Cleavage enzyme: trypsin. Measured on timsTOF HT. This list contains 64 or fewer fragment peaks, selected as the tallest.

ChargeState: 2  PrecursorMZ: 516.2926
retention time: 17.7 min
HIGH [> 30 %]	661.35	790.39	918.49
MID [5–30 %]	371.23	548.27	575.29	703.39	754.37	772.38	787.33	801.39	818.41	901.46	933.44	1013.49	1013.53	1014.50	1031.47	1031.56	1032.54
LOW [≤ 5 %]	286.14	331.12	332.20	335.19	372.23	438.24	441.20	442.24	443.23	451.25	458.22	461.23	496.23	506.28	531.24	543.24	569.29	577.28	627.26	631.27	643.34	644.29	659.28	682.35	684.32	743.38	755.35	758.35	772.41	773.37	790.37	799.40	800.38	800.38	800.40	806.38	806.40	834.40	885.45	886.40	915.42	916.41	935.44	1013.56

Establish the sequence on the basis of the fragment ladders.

Precursor record: m/z 516.2926 | charge 2+ | neutral mass 1030.571 Da.

y series from the C-terminal end, starting value H2O + H+ (19.018):
y? 332.20: +313.18 = a gap (residues unknown)
y? 461.23: +129.03 = E
y? 548.27: +87.04 = S
y? 661.35: +113.08 = L/I
y? 790.39: +129.04 = E
y? 918.49: +128.10 = K
Mass difference, last y ion to MH+: 113.09 = L/I

From a start of one proton (1.007), the b ions read from the N-terminal end:
b? 371.23: +370.22 = a gap (residues unknown)
b? 885.45: +514.22 = a gap (residues unknown)
Subtract the last b ion from the whole peptide (MH+, less water): 128.12 = K

Given the precursor mass, the b ion at 885.45 and the y ion at 332.20 break bonds that are 185.06 apart: maybe A + N, or G + Q; order not shown

That gives LKELSE[gap 185.06]K; these steps do not settle the rest. I and L are not distinguished.

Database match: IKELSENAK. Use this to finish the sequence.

- NA: calculated 185.080, observed 185.06
Total: 1030.566 Da calculated, 1030.571 Da from the precursor.

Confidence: 99%
Peak annotations: internal-SEN at 331.12, y3 at 332.20, b3 at 371.23, b8++ at 443.23, y4 at 461.23, y5-NH3 at 531.24, y5 at 548.27, y6-H2O at 643.34, y6 at 661.35, y7-H2O at 772.38, y7-NH3 at 773.37, y7 at 790.39, b8 at 885.45, y8-NH3 at 901.46, y8 at 918.49